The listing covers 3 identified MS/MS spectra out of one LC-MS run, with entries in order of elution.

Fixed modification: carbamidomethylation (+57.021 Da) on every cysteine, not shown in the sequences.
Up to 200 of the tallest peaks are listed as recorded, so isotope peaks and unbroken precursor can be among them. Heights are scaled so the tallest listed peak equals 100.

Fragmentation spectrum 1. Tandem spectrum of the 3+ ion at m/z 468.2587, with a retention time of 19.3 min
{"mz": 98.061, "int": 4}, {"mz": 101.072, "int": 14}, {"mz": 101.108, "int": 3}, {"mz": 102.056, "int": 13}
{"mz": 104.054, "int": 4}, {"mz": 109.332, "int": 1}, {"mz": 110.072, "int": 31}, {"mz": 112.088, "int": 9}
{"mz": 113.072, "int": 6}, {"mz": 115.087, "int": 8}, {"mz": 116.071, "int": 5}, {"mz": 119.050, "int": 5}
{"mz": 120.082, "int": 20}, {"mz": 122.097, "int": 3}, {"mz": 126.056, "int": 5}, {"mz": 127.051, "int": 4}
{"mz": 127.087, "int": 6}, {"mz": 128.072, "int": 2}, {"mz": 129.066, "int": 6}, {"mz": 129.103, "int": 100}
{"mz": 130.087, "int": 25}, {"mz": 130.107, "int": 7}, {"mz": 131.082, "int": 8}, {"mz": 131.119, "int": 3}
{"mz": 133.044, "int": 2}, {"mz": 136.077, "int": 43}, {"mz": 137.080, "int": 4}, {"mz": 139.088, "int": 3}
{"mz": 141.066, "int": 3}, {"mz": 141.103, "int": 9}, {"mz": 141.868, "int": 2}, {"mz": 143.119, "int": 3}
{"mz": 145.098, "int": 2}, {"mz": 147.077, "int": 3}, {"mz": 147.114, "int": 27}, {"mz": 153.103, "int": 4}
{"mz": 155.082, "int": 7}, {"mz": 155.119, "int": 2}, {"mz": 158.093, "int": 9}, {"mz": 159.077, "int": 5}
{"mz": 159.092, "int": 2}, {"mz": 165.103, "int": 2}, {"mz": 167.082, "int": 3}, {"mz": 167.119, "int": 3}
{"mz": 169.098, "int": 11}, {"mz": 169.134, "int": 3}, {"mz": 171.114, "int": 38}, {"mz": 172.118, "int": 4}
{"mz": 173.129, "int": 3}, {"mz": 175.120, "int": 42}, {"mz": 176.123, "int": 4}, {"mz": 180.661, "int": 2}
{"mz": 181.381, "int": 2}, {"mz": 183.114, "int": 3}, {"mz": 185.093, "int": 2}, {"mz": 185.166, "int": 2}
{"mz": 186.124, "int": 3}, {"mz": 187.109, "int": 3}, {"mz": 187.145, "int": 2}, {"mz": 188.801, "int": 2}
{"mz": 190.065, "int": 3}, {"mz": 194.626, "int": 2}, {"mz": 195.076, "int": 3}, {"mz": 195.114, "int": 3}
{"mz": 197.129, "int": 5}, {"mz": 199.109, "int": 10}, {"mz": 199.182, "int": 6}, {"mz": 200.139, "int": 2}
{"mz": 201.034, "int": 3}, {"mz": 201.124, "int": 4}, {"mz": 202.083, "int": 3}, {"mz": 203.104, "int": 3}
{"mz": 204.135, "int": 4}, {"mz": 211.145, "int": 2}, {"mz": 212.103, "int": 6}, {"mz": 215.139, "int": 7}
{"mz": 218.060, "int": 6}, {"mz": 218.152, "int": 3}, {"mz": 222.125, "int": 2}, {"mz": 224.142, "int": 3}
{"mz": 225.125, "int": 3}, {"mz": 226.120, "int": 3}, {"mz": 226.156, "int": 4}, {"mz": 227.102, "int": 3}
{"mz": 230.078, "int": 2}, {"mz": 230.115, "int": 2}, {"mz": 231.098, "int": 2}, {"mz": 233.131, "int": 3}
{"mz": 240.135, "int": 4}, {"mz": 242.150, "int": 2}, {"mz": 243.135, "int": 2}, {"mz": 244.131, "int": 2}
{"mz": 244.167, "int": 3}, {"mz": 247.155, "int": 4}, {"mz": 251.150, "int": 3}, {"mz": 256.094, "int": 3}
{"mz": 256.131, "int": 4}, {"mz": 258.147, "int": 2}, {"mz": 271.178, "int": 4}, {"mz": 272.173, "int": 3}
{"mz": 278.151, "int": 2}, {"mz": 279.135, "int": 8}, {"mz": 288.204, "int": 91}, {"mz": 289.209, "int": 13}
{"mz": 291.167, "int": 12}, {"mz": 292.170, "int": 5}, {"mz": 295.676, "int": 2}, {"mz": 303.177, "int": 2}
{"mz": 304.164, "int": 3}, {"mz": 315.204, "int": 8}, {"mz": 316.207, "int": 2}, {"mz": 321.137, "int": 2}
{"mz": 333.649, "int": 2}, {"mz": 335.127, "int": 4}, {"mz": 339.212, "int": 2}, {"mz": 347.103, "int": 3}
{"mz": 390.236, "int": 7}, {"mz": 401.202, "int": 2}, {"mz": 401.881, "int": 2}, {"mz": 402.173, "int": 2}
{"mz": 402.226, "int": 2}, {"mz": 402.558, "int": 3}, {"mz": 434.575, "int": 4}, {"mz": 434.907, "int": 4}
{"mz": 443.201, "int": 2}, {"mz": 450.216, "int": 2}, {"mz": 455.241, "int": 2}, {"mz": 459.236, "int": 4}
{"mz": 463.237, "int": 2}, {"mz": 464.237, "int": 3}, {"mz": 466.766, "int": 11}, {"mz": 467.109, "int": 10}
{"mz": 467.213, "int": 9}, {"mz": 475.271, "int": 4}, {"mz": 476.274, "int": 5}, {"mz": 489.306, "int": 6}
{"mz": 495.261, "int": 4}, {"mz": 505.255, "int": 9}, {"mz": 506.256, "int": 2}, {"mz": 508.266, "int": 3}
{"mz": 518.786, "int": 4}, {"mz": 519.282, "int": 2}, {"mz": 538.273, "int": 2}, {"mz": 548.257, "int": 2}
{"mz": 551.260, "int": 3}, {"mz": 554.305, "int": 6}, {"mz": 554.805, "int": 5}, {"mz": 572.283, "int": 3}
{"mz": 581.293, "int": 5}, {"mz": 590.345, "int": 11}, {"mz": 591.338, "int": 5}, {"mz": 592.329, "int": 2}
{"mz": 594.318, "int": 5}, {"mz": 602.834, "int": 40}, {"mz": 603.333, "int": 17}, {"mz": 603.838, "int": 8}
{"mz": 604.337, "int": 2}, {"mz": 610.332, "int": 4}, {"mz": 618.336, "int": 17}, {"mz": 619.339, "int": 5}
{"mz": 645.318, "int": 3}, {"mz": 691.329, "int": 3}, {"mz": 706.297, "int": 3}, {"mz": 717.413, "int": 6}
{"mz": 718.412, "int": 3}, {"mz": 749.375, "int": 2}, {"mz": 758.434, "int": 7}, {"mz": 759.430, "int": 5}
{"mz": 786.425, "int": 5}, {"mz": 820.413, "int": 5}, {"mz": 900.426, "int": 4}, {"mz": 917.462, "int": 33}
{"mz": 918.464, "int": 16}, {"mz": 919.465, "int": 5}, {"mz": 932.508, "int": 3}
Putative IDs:
1) TPPASPHRVGDLR	99%
Precursor error: +4.7 ppm
Share of listed intensity explained: 31%
Matched peaks: imm. H at 110.072 | imm. R-NH3 at 112.088 | y1-NH3 at 158.093 | a2 at 171.114 | a2 13C at 172.118 | y1 at 175.120 | y1 13C at 176.123 | b2 at 199.109 | PAS internal at 256.131 | y2-NH3 at 271.178 | b3-H2O at 278.151 | y2 at 288.204 | y2 13C at 289.209 | y11(3+) at 402.226 | y11(3+) 13C at 402.558 | y12(3+) at 434.575 | y12(3+) 13C at 434.907 | y8(2+) at 475.271 | y9(2+) at 518.786 | y10(2+) at 554.305 | y10(2+) 13C at 554.805 | y11-NH3(2+) at 594.318 | y11(2+) at 602.834 | y11(2+) 13C at 603.333 | y11(2+) 13C2 at 603.838 | y11(2+) 13C3 at 604.337 | y8-NH3 at 932.508

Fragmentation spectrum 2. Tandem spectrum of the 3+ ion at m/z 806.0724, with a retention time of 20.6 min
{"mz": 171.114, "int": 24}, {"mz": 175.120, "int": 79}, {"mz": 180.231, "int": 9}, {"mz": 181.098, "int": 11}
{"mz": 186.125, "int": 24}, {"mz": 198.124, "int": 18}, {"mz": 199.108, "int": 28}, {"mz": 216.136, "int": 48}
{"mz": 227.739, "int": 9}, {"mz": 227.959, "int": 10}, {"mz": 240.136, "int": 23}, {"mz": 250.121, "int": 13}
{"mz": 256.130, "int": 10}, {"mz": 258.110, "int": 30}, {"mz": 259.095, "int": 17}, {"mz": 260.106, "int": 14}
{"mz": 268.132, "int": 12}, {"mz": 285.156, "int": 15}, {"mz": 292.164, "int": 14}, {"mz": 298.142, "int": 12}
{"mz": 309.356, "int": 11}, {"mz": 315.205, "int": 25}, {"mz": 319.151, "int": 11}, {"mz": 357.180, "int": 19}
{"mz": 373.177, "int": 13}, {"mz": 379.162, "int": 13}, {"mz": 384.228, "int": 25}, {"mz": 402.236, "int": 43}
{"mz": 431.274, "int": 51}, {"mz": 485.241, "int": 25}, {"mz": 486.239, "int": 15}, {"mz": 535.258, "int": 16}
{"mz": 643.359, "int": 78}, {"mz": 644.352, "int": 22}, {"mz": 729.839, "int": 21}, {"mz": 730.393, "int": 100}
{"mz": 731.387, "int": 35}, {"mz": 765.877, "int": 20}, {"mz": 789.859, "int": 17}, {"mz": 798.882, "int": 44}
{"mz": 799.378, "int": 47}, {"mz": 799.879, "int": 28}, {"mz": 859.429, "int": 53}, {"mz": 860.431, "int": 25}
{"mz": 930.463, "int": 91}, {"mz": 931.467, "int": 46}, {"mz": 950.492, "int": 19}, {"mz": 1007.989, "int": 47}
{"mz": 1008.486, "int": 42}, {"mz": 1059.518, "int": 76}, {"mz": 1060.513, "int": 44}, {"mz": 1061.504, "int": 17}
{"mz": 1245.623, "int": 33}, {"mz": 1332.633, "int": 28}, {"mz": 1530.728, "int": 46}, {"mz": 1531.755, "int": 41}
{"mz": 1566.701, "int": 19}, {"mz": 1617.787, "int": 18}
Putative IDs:
1) VSKSPTAQSPTSSVEAESPDQKR	99%
Precursor error: +3.1 ppm
Share of listed intensity explained: 65%
Matched peaks: PT-CO internal at 171.114 | y1 at 175.120 | PT-H2O internal at 181.098 | PT internal at 199.108 | y3(2+) at 216.136 | b6-NH3(2+) at 292.164 | b3 at 315.205 | y6-NH3(2+) at 357.180 | b4-H2O at 384.228 | b4 at 402.236 | y3 at 431.274 | PTAQS internal at 485.241 | y5 at 643.359 | y6 at 730.393 | y14(2+) at 765.877 | y7 at 859.429 | y7 13C at 860.431 | y8 at 930.463 | y8 13C at 931.467 | y19(2+) at 1007.989 | y19(2+) 13C at 1008.486 | y9 at 1059.518 | y9 13C at 1060.513 | y11 at 1245.623 | y12 at 1332.633 | y14 at 1530.728 | y15 at 1617.787

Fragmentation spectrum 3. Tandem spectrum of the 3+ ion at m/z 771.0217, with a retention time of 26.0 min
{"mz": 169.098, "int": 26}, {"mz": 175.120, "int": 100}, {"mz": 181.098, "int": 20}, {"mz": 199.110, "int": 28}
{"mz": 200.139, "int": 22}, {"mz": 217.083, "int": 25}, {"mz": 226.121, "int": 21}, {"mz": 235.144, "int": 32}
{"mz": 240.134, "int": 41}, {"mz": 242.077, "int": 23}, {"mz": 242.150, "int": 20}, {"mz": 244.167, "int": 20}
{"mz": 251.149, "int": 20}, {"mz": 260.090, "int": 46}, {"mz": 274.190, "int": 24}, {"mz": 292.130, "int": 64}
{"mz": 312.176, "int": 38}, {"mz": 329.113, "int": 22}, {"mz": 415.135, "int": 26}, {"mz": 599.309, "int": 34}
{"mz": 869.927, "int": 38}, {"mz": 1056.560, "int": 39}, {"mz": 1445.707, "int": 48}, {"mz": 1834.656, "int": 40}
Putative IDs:
1) SGDSEVYQMGDVSQKTTWHR	90%
Precursor error: +4.2 ppm
Share of listed intensity explained: 38%
Matched peaks: y1 at 175.120 | b3-H2O at 242.077 | b3 at 260.090 | y2 at 312.176 | b4-H2O at 329.113 | y4 at 599.309 | y12 at 1445.707

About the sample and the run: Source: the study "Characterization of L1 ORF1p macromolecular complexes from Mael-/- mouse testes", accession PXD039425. Biological source: Mus musculus. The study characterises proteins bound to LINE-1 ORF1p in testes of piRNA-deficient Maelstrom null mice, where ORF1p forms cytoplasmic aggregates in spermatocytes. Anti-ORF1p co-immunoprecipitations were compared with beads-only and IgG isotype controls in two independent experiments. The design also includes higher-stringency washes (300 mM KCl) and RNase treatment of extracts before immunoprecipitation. The sample: strain: C57BL/6; material: testis extract; genotype: Mael knockout; time: 3 months of age; treatment: anti-ORF1p immunoprecipitation; rnase treatment: none. Digested with trypsin. The peptide ions were fragmented by HCD; the mass spectrometer was Q Exactive.